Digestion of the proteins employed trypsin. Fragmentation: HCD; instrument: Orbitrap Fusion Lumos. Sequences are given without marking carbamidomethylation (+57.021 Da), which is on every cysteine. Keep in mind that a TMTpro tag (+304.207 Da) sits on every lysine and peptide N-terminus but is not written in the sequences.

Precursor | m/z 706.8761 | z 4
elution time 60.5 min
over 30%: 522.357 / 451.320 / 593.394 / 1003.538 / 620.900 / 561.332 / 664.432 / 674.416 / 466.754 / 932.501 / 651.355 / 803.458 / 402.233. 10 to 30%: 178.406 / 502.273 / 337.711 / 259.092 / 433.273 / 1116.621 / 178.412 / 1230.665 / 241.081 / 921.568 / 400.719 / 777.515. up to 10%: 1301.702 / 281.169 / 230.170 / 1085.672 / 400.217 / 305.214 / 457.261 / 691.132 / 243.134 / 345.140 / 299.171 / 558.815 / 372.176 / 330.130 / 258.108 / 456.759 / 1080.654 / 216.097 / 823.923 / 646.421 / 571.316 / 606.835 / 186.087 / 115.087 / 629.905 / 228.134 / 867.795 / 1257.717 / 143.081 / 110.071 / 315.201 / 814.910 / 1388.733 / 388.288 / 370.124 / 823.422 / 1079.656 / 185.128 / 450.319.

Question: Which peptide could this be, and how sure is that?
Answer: {"QQLEEALNASQEEEGSLAAAK": "very strong, 99%"}

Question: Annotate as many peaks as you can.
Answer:
* 115.087 = int AA-CO
* 143.081 = int AA
* 185.128 = int AL
* 186.087 = int NA
* 216.097 = int SQ
* 228.134 = int LN
* 241.081 = int EE-H2O
* 243.134 = int LE
* 258.108 = int QE
* 259.092 = int EE
* 299.171 = int ALN
* 305.214 = intact tag
* 330.130 = int EEA
* 345.140 = int SQE
* 372.176 = int LEE
* 433.273 = b1+
* 451.320 = y1+
* 522.357 = y2+
* 561.332 = b2+
* 593.394 = y3+
* 646.421 = a3+
* 664.432 = y4+
* 674.416 = b3+
* 777.515 = y5+
* 803.458 = b4+
* 921.568 = y7+
* 932.501 = b5+
* 1003.538 = b6+
* 1116.621 = b7+
* 1230.665 = b8+
* 1301.702 = b9+
* 1388.733 = b10+

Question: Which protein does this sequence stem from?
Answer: Cingulin (CGN, Q9P2M7), residues 775 to 795.